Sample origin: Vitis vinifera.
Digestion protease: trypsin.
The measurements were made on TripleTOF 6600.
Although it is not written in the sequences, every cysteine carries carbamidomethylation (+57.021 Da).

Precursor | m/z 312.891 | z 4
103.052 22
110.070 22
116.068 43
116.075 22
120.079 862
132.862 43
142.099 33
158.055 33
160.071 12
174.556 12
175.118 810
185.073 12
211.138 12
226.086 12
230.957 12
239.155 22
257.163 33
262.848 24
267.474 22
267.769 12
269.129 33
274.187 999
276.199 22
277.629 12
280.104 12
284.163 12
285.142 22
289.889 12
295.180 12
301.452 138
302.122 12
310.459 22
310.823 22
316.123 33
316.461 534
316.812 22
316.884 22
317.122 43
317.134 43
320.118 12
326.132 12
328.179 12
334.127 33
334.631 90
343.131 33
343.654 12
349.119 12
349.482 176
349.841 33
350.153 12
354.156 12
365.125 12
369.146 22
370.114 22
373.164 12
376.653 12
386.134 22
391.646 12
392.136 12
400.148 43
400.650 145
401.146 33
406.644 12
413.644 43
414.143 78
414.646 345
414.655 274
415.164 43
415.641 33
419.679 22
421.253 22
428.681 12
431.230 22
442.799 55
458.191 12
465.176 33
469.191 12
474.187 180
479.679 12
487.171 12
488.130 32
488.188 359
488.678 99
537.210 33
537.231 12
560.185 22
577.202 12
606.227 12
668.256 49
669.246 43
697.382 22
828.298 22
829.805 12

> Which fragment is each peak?
110.070 (immonium H), 120.079 (immonium F), 175.118 (y1), 211.138 (y3²⁺), 257.163 (y2-NH3), 274.187 (y2), 334.631 (b5²⁺), 373.164 (y8³⁺), 414.646 (b6²⁺), 421.253 (y3), 488.188 (b7²⁺), 537.210 (internal-HFHD), 560.185 (internal-FHDC), 668.256 (b5), 828.298 (b6)

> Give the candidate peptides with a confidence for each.
MHFHDCFVR
Confidence: very likely, 95%

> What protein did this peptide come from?
Peroxidase 5 (GSVIVT00037159001, A7QEU4), residues 65 to 73 (other genes whose proteins hold it: 45).